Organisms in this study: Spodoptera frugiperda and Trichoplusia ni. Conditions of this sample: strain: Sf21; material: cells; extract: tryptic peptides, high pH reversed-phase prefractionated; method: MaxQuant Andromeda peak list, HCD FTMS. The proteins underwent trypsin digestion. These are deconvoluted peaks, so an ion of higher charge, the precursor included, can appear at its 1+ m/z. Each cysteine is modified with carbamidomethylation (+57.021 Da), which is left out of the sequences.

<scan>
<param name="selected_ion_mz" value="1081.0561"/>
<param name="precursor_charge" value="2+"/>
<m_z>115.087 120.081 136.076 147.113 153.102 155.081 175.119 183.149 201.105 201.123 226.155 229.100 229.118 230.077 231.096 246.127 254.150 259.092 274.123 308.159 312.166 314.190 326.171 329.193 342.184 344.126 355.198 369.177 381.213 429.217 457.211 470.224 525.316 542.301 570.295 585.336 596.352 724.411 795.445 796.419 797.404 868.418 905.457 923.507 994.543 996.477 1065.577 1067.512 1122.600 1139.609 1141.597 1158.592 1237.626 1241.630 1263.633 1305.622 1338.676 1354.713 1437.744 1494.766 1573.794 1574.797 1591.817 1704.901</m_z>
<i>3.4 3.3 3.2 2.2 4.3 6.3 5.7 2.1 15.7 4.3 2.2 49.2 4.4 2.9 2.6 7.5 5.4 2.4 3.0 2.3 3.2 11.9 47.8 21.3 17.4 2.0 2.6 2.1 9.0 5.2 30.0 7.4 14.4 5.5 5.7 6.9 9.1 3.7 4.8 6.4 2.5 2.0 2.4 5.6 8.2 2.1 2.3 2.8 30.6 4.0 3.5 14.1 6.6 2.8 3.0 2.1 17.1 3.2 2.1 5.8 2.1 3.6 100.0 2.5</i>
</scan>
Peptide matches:
1. DLPMIPGVTDGAAQAQAPVPGR (firm, 99%)
Modified residues: none
Calculated monoisotopic mass: 2160.0997 Da
Mass error: -1.0 ppm
Cleavages seen: 18 of 21
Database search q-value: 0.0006
Measured neutral mass: 2160.098 Da
Order not fixed by the main ion series: D1-L2, P18-V19, P20-G21
Ion assignments: {"PG internal": 155.081, "y1": 175.119, "PM-28 internal": 201.105, "a2": 201.123, "PM internal": 229.100, "b2": 229.118, "PGV internal": 254.150, "b3-18": 308.159, "y3-17": 312.166, "b3": 326.171, "y3": 329.193, "LPM internal": 342.184, "PGVT internal": 355.198, "a4": 429.217, "b4": 457.211, "PGVTD internal": 470.224, "y5": 525.316, "a5": 542.301, "b5": 570.295, "y6": 596.352, "y7": 724.411, "y8": 795.445, "y17^2": 796.419, "y9": 923.507, "y10": 994.543, "y11": 1065.577, "y12": 1122.600, "y13": 1237.626, "y14": 1338.676, "y15": 1437.744, "y16": 1494.766, "y17-18": 1573.794, "y17-17": 1574.797, "y17": 1591.817, "y18": 1704.901}